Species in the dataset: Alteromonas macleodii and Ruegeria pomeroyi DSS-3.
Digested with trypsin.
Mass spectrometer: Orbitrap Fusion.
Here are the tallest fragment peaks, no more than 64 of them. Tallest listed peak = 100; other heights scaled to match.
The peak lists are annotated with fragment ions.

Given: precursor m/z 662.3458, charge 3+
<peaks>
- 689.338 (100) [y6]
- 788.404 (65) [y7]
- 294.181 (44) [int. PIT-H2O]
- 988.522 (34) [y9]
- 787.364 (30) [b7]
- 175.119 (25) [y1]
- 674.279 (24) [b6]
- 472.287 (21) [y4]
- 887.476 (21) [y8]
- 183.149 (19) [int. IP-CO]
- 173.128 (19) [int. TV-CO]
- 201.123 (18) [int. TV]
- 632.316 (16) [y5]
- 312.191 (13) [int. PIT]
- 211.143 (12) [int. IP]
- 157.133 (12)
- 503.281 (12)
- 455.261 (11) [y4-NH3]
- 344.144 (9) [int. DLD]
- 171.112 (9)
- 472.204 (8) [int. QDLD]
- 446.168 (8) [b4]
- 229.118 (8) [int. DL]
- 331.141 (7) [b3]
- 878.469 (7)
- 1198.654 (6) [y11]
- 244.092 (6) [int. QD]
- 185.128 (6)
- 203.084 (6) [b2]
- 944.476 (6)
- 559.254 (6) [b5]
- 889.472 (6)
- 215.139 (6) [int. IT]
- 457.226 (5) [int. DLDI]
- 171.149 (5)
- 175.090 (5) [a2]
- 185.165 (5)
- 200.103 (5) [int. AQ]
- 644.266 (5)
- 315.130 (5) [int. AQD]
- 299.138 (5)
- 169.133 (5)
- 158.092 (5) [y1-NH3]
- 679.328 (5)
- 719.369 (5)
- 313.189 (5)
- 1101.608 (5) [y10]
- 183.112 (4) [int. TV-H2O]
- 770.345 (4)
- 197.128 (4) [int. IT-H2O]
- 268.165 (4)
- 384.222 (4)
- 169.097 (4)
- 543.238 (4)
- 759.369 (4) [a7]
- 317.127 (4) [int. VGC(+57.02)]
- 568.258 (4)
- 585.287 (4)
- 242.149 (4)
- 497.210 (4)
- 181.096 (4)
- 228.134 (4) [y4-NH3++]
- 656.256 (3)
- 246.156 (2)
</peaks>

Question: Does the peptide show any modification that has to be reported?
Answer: Yes, it bears carbamidomethylation on C14.

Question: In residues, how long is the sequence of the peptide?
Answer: Peptide length = 18 residues.

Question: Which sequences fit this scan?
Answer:
#1 MAQDLDIPITVVGC(+57.02)PTVR [near certain]